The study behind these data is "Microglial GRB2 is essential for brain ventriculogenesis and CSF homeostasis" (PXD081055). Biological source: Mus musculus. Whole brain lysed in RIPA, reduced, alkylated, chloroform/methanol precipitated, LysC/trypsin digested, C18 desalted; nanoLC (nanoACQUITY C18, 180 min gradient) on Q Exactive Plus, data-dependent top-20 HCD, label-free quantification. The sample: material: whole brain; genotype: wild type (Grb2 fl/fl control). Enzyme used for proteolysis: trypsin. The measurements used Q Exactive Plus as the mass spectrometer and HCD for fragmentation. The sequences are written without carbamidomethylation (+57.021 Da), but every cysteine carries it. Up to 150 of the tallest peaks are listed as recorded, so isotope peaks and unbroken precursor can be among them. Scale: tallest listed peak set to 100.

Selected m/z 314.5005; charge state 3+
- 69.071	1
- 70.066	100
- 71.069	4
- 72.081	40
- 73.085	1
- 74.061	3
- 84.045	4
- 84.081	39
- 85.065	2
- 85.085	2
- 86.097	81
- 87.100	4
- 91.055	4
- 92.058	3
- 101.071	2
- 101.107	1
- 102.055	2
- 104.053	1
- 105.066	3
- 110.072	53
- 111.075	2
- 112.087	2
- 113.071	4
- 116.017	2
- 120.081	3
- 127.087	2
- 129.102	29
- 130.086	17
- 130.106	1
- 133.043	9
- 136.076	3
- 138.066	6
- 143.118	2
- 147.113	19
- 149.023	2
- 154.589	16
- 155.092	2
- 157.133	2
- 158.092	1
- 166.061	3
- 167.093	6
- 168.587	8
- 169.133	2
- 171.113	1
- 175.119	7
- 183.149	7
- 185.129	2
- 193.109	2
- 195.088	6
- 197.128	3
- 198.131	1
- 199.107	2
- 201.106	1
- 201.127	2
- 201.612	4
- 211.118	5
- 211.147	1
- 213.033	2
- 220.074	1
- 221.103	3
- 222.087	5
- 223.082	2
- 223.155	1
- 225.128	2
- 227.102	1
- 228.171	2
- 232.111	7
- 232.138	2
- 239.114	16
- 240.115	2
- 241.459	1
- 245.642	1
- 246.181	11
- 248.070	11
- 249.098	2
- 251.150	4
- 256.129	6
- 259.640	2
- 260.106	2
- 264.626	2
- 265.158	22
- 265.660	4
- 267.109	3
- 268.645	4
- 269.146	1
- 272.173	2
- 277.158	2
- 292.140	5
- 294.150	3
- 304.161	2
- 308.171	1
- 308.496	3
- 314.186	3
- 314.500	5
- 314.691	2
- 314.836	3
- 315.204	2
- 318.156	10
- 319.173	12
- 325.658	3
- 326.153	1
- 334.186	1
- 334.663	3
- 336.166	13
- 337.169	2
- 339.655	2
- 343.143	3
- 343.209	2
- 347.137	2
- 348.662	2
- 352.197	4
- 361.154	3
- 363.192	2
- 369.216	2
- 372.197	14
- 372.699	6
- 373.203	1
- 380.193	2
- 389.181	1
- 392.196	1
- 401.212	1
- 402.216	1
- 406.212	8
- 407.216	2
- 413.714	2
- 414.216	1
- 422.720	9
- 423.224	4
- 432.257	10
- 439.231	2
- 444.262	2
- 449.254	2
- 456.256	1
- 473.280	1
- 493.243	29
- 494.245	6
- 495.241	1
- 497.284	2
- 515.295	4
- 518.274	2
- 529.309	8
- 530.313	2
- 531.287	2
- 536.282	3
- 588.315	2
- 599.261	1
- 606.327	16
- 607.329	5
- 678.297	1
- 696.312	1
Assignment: PTHLSCVK [99%]
Modifications: only the fixed ones
Chemical formula: C40H68N12O12S
Error: -0.4 ppm
Matched intensity: 72%
Bonds covered: 7 of 7
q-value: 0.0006
Precursor neutral mass: 940.480 Da
Fragment assignments:
70.07: Imm-P
86.10: Imm-L/I
110.07: Imm-H
72.08: Imm-V
84.08: Imm-K-NH3
129.10: y1-H2O
493.24: y4
147.11: y1
130.09: y1-NH3
239.11: internal TH
606.33: y5
372.20: y6++
336.17: b3
248.07: internal SC
246.18: y2
318.16: b3-H2O
133.04: Imm-C(cam)
422.72: y7++
406.21: y3
168.59: b3++
232.11: internal CV-CO
494.25: y4 isotope
372.70: y6++ isotope
314.50: prec+++
607.33: y5 isotope
211.12: internal TH-CO
251.15: internal HL
423.22: y7++ isotope
87.10: Imm-L/I isotope
352.20: internal THL
268.65: b5++
71.07: Imm-P isotope
221.10: internal TH-H2O
361.15: internal LSC
314.84: prec+++ isotope
74.06: y1++
536.28: b5
308.50: prec-H2O+++
343.14: internal LSC-H2O
413.71: y7-H2O++
259.64: b5-H2O++
228.17: y2-H2O
449.25: b4
260.11: internal CV
347.14: internal SCV
518.27: b5-H2O
111.08: Imm-H isotope
407.22: y3 isotope
588.32: y5-H2O
225.13: b4++
339.66: b6-H2O++
348.66: b6++
337.17: b3 isotope
439.23: internal THLS
85.09: Imm-K-NH3 isotope
240.12: internal TH isotope
363.19: y6-H2O++
199.11: b2
373.20: y6++ 2nd isotope
696.31: b6
223.16: internal HL-CO
334.19: internal THL-H2O
220.07: internal SC-CO
389.18: y3-NH3
171.11: a2
414.22: y7-H2O++ isotope
73.09: Imm-V isotope
308.17: a3
678.30: b6-H2O
269.15: b5++ isotope
130.11: y1-H2O isotope
101.11: Imm-K